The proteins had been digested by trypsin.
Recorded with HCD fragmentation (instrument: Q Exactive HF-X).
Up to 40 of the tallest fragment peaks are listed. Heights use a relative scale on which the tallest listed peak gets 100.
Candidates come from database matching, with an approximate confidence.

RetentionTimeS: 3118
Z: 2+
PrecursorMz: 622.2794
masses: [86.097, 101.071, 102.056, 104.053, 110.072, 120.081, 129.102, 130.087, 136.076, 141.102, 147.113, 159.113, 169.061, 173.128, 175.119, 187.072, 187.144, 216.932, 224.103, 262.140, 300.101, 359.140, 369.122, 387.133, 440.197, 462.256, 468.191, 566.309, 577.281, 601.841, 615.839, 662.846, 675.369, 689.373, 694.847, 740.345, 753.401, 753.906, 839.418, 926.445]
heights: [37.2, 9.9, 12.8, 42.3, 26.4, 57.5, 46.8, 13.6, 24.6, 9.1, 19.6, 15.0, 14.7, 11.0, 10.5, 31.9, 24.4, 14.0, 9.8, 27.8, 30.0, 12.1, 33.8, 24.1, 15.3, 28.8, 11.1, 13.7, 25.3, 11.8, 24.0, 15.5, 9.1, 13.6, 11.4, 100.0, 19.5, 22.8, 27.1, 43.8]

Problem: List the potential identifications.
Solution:
- EGMSVYDSLDK | 99%

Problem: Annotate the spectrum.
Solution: 86.097 = imm(L/I), 102.056 = a1, 104.053 = imm(M), 129.102 = y1-H2O, 130.087 = y1-NH3, 136.076 = imm(Y), 147.113 = y1, 169.061 = b2-H2O, 187.072 = b2, 262.140 = y2, 300.101 = b3-H2O, 387.133 = b4-H2O, 462.256 = y4, 577.281 = y5, 740.345 = y6, 839.418 = y7, 926.445 = y8

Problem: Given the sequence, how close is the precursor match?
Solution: Theoretical m/z 622.2792; mass error +0.3 ppm.

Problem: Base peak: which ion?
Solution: At m/z 740.345 the ion is y6, which denotes the last 6 residues (YDSLDK), charge 1+.